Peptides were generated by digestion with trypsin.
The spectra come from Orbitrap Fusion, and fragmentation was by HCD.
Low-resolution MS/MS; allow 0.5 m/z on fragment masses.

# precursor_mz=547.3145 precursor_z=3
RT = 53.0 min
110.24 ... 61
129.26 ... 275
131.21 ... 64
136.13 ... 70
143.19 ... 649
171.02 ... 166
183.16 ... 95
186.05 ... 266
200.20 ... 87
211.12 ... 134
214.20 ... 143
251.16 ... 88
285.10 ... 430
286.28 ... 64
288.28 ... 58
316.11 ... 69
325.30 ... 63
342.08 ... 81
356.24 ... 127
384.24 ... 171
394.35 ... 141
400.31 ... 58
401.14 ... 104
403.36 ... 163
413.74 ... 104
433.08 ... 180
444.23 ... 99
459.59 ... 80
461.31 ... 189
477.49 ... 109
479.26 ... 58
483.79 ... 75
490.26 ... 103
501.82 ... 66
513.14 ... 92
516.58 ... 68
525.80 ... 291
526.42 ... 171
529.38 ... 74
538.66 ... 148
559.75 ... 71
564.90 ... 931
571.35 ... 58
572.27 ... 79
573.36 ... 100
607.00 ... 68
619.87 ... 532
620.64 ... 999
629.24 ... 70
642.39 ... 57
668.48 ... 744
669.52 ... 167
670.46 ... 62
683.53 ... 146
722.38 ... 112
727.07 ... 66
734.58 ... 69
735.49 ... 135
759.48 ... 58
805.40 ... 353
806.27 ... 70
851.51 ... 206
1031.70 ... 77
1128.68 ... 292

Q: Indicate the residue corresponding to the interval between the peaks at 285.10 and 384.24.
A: Observed 99.14, residue mass 99.07, matched to valine (V).

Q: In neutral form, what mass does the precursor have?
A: By the relation M = (m/z − 1.00728) × 3, M is 1638.922 Da.

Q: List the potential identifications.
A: GINVQPIIHPAVPER
Probability: 99%
Close rivals: none in contention

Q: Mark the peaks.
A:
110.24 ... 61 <unassigned>
129.26 ... 275 <unassigned>
131.21 ... 64 <unassigned>
136.13 ... 70 <unassigned>
143.19 ... 649 <a2>
171.02 ... 166 <b2>
183.16 ... 95 <unassigned>
186.05 ... 266 <unassigned>
200.20 ... 87 <unassigned>
211.12 ... 134 <unassigned>
214.20 ... 143 <unassigned>
251.16 ... 88 <unassigned>
285.10 ... 430 <b3>
286.28 ... 64 <unassigned>
288.28 ... 58 <unassigned>
316.11 ... 69 <unassigned>
325.30 ... 63 <unassigned>
342.08 ... 81 <unassigned>
356.24 ... 127 <a4>
384.24 ... 171 <b4>
394.35 ... 141 <y7-H2O++>
400.31 ... 58 <unassigned>
401.14 ... 104 <y3>
403.36 ... 163 <y7++>
413.74 ... 104 <unassigned>
433.08 ... 180 <unassigned>
444.23 ... 99 <unassigned>
459.59 ... 80 <unassigned>
461.31 ... 189 <unassigned>
477.49 ... 109 <unassigned>
479.26 ... 58 <unassigned>
483.79 ... 75 <unassigned>
490.26 ... 103 <unassigned>
501.82 ... 66 <unassigned>
513.14 ... 92 <unassigned>
516.58 ... 68 <y9++>
525.80 ... 291 <unassigned>
526.42 ... 171 <b10-H2O++>
529.38 ... 74 <unassigned>
538.66 ... 148 <unassigned>
559.75 ... 71 <unassigned>
564.90 ... 931 <y10++>
571.35 ... 58 <y5>
572.27 ... 79 <unassigned>
573.36 ... 100 <unassigned>
607.00 ... 68 <unassigned>
619.87 ... 532 <unassigned>
620.64 ... 999 <b12++>
629.24 ... 70 <unassigned>
642.39 ... 57 <unassigned>
668.48 ... 744 <y6>
669.52 ... 167 <y6 13C>
670.46 ... 62 <unassigned>
683.53 ... 146 <unassigned>
722.38 ... 112 <b7>
727.07 ... 66 <unassigned>
734.58 ... 69 <unassigned>
735.49 ... 135 <y13++>
759.48 ... 58 <unassigned>
805.40 ... 353 <y7>
806.27 ... 70 <y7 13C>
851.51 ... 206 <unassigned>
1031.70 ... 77 <y9>
1128.68 ... 292 <y10>

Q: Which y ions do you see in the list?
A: y3, y5, y6, y7, y9, y10 and y13.